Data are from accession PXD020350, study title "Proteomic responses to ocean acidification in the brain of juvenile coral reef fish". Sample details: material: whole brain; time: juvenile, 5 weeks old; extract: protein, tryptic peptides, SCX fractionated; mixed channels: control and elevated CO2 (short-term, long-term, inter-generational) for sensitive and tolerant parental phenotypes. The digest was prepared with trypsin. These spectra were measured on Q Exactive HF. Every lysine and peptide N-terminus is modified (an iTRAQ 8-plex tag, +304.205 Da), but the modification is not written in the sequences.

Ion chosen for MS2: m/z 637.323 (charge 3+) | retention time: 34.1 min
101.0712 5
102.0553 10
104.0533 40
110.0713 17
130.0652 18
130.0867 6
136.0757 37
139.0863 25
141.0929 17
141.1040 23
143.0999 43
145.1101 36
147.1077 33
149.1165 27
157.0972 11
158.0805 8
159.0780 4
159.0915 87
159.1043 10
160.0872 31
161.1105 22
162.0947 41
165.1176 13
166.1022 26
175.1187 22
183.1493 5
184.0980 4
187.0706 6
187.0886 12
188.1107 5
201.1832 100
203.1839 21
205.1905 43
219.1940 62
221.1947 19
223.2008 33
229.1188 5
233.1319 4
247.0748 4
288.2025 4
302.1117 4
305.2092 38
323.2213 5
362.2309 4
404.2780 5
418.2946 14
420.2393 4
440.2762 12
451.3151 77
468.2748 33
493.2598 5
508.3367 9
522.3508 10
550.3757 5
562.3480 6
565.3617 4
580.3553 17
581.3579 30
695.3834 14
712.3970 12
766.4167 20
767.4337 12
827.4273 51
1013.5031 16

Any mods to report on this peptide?
No reportable modification.

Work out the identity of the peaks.
y1 +K	451.3151
y2 +E	580.3553
y3 +D	695.3834
y4 +A	766.4167
b1 +Y	468.2748
b2 +I	581.3579
b3 +M	712.3970
b4 +D	827.4273
b5 +W	1013.5031
y2-H2O	562.3480
a1	440.2762
imm(E)	102.0553
imm(M)	104.0533
imm(Y)	136.0757
imm(W)	159.0915
intact tag	305.2092

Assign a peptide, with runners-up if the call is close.
YIMDWMADEK - firm

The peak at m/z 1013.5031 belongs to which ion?
That peak, m/z 1013.5031, is b5: the first 5 residues (YIMDW), charge 1+.